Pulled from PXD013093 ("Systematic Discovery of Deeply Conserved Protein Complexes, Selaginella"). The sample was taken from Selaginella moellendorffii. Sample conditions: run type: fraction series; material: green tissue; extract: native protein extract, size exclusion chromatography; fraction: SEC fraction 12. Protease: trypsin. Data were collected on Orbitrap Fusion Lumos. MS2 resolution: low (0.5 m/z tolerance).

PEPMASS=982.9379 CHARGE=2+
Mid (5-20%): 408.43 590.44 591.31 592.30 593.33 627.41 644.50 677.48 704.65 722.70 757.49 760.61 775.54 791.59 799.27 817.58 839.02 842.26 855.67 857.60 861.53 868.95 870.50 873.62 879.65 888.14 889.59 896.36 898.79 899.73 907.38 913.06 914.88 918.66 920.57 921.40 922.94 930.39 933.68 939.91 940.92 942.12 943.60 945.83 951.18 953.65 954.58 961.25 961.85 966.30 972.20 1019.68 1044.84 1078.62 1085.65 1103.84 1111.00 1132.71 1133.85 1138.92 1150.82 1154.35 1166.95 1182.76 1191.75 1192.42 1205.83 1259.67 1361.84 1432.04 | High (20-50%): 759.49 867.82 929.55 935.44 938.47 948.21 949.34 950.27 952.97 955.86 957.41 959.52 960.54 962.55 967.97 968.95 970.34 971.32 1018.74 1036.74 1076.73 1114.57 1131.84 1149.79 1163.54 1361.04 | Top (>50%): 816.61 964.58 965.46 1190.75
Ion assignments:
m/z 644.50: b(6)-H2O+
m/z 757.49: b(7)-H2O+
m/z 759.49: y(7)+
m/z 760.61: y(7)+ M+1
m/z 775.54: b(7)+
m/z 816.61: y(8)+
m/z 817.58: y(8)+ M+1
m/z 861.53: a(8)+
m/z 889.59: b(8)+
m/z 929.55: y(9)+
m/z 930.39: y(9)+ M+1
m/z 1018.74: b(9)-H2O+
m/z 1036.74: b(9)+
m/z 1076.73: y(10)+
m/z 1131.84: b(10)-H2O+
m/z 1149.79: b(10)+
m/z 1150.82: b(10)+ M+1
m/z 1190.75: y(11)+
m/z 1191.75: y(11)+ M+1
m/z 1361.04: y(13)+
m/z 1361.84: y(13)+ M+1
m/z 1432.04: y(14)+
Best match: EM[+15.9949]EQAGINFIGGPEDADR (fairly high)
Modified residues: oxidation on M2; Precursor error: +1.6 ppm; Bonds covered: 7 of 17; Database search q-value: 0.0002; Neutral mass: 1963.861 Da